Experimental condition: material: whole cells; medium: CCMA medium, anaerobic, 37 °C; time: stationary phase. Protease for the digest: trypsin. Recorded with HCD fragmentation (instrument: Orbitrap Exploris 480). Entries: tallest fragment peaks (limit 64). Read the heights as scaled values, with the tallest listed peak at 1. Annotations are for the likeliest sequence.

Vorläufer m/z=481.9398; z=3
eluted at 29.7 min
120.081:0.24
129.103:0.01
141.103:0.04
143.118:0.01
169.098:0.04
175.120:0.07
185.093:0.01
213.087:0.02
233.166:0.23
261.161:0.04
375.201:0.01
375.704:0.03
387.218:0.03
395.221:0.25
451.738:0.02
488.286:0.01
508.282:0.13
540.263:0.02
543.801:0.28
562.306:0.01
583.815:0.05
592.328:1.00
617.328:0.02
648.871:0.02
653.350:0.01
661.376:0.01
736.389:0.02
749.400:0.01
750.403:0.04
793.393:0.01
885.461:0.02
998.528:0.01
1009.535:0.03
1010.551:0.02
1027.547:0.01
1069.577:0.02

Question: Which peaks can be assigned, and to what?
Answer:
175.120 → y1 +R
375.201 → y3 +AE
488.286 → y4 +L
617.328 → y5 +E
387.218 → y6^2 +R
451.738 → y7^2 +E
508.282 → y8^2 +L
543.801 → y9^2 +A
592.328 → y10^2 +P
395.221 → y10^3
648.871 → y11^2 +L
261.161 → b2 +FL
998.528 → y8-NH3
1069.577 → y9-NH3
583.815 → y10-NH3^2
233.166 → a2
141.103 → int PA-CO
169.098 → int PA
120.081 → immonium F

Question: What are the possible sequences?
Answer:
* FLPALERELAER (0.99)